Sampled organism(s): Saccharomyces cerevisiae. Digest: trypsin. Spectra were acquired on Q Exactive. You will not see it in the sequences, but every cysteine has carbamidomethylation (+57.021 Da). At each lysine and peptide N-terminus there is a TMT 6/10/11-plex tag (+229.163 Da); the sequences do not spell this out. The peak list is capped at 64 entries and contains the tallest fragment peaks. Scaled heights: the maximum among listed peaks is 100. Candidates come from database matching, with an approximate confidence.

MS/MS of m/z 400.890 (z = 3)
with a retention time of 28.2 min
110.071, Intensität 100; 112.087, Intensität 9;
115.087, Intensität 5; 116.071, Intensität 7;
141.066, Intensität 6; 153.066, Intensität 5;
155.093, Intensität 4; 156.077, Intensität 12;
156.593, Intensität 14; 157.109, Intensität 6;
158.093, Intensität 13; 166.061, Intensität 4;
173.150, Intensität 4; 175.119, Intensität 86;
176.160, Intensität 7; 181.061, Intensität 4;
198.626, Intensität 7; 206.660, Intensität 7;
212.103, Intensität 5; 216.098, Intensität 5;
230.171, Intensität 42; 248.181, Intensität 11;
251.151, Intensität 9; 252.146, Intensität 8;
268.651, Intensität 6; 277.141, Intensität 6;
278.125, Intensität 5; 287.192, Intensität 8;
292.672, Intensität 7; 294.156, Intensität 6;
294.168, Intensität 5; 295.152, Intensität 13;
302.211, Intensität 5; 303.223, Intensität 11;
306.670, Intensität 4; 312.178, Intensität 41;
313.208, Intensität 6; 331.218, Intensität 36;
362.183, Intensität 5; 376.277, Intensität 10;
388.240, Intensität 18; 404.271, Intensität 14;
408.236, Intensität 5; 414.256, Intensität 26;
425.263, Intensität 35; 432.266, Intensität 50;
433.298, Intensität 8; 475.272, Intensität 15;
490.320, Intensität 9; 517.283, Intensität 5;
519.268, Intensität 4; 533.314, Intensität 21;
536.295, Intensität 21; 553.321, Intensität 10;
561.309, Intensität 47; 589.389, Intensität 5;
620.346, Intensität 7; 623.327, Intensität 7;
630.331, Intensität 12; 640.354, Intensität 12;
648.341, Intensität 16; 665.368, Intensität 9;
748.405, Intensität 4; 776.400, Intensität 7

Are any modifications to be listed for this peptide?
No, there is none to report.

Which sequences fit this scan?
TTESQLHR, probability 99%

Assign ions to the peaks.
110.071 (Imm-H) | 112.087 (Imm-R-NH3) | 156.593 (y2^2) | 157.109 (y1-H2O) | 158.093 (y1-NH3) | 175.119 (y1) | 216.098 (internal SQ) | 230.171 (intact tag) | 251.151 (internal LH) | 268.651 (y4-NH3^2) | 294.168 (y2-H2O) | 295.152 (y2-NH3) | 303.223 (a1) | 312.178 (y2) | 331.218 (b1) | 404.271 (a2) | 408.236 (y3-NH3) | 414.256 (b2-H2O) | 425.263 (y3) | 432.266 (b2) | 533.314 (a3) | 536.295 (y4-NH3) | 553.321 (y4) | 561.309 (b3) | 620.346 (a4) | 623.327 (y5-NH3) | 630.331 (b4-H2O) | 640.354 (y5) | 648.341 (b4) | 748.405 (a5) | 776.400 (b5)